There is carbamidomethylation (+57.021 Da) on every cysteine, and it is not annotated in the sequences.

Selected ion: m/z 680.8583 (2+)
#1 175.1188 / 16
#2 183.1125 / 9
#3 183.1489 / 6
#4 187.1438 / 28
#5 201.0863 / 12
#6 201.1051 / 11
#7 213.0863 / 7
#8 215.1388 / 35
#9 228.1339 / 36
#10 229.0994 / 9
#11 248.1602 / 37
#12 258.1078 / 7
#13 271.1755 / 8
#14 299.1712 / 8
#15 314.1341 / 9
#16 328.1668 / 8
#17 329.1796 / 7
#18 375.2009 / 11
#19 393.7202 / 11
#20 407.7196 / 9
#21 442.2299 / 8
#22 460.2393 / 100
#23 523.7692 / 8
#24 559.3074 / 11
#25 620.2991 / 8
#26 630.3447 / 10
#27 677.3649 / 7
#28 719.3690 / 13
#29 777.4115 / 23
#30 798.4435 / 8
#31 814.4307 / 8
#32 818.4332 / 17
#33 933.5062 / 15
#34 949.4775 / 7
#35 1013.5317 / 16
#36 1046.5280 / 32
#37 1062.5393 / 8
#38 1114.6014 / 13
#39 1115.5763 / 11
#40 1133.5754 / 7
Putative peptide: AGVAEGVFAVPDTK
Certainty: 99%
Cleavages seen: 8 of 13 | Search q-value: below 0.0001 | Protein: Transcriptional regulator, TetR family (SPO1736, Q5LSN1) | Residues: 139-152 | Taxon: Ruegeria pomeroyi
Fragment annotation: 201.0863 AE internal, 213.0863 PD internal, 228.1339 b3, 248.1602 y2, 258.1078 AEG internal, 271.1755 a4, 299.1712 b4, 314.1341 PDT internal, 375.2009 GVFA internal, 442.2299 y4-H2O, 460.2393 y4, 559.3074 y5, 630.3447 y6, 777.4115 y7, 933.5062 y9, 1062.5393 y10, 1115.5763 y11-H2O, 1133.5754 y11

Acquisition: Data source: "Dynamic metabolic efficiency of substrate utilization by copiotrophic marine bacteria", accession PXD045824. The study's record names Alteromonas macleodii and Ruegeria pomeroyi DSS-3. Conditions of this sample: strain: DSS-3; material: cells; medium: acetate. Proteins were proteolysed with trypsin. Measurements were performed with Orbitrap Fusion as the instrument.